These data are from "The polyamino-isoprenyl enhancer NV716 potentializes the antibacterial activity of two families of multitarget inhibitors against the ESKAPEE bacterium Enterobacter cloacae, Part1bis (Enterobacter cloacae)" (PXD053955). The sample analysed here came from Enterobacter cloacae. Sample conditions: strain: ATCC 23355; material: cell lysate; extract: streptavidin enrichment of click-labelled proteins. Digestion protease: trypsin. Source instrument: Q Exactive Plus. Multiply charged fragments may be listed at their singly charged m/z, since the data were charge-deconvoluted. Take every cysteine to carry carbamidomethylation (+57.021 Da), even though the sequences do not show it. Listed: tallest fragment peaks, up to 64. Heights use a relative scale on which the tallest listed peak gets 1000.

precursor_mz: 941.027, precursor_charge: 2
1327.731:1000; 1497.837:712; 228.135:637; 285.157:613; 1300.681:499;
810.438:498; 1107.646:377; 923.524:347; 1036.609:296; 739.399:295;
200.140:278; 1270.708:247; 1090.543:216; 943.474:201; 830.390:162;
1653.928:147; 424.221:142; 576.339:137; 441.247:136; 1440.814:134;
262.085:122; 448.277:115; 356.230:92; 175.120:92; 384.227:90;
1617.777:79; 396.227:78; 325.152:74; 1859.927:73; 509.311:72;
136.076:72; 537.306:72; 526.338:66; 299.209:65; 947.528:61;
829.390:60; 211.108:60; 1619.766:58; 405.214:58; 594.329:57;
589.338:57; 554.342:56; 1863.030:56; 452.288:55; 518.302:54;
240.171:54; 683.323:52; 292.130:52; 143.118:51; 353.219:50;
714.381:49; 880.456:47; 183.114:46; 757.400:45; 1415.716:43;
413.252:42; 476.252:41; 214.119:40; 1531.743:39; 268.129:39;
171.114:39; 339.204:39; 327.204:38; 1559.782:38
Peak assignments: 448.28 (y4), 576.34 (y5), 739.40 (y6), 810.44 (y7), 923.52 (y8), 1036.61 (y9), 1107.65 (y10), 1270.71 (y11), 1327.73 (y12), 1440.81 (y13), 1497.84 (y14), 1653.93 (y16), 228.14 (b2), 285.16 (b3), 384.23 (b4), 441.25 (b5), 211.11 (b2-NH3), 268.13 (b3-NH3), 424.22 (b5-NH3), 537.31 (b6-NH3), 594.33 (b7-NH3), 200.14 (a2), 356.23 (a4), 413.25 (a5), 143.12 (LG-CO internal), 171.11 (LG internal), 214.12 (GVG internal), 292.13 (YQ internal), 327.20 (LGVG internal), 405.21 (IGYA internal), 476.25 (IAYQ internal), 136.08 (immonium Y)
Candidates, best first:
* NLGVGIGYALIAYQSTLK (prob. 0.99)
Modifications: none
Elemental formula: C87H141N21O25
Monoisotopic mass: 1880.0407 Da
Matched intensity: 72%
Cleavages seen: 13 of 17
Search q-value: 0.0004
Observed mass: 1880.039 Da
Order not shown by the fragments: N1-L2, S15-K18